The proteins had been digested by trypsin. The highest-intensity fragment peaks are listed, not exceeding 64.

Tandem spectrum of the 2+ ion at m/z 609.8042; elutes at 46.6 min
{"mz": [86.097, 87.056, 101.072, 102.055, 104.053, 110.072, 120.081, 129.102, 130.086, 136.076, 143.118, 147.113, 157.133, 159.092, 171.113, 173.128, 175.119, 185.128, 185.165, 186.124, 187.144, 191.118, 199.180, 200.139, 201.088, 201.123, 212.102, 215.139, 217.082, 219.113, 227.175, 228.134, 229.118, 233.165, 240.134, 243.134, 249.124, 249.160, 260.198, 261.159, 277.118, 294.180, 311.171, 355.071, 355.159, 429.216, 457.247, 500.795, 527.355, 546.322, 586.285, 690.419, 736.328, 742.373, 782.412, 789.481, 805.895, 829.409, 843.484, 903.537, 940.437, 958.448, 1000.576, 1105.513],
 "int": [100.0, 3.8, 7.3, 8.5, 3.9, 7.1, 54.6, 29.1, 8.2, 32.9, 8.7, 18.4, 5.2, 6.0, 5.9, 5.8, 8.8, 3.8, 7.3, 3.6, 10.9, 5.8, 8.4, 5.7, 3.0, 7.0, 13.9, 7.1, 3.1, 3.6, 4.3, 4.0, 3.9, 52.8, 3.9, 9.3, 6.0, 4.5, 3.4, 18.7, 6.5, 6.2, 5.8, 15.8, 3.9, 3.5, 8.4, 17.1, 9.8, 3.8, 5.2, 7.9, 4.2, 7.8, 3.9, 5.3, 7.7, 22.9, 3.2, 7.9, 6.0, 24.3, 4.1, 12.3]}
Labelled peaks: [(86.097, "imm. L/I"), (120.081, "imm. F"), (233.165, "a2"), (136.076, "imm. Y"), (129.102, "y1-H2O"), (958.448, "y8"), (829.409, "y7"), (261.159, "b2"), (147.113, "y1"), (1105.513, "y9"), (102.055, "imm. E"), (457.247, "y3"), (130.086, "y1-NH3"), (742.373, "y6"), (201.123, "int VE-CO"), (277.118, "int FE"), (294.180, "y2"), (249.124, "int FE-CO"), (940.437, "y8-H2O"), (586.285, "y4"), (229.118, "int VE"), (217.082, "int ES")]
Ranked matches:
  IFESGVEYFK: 0.99
Chemical formula: C59H83N11O17
Calculated monoisotopic mass: 1217.5968 Da
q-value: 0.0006
Order not fixed by the main ion series: G5-V6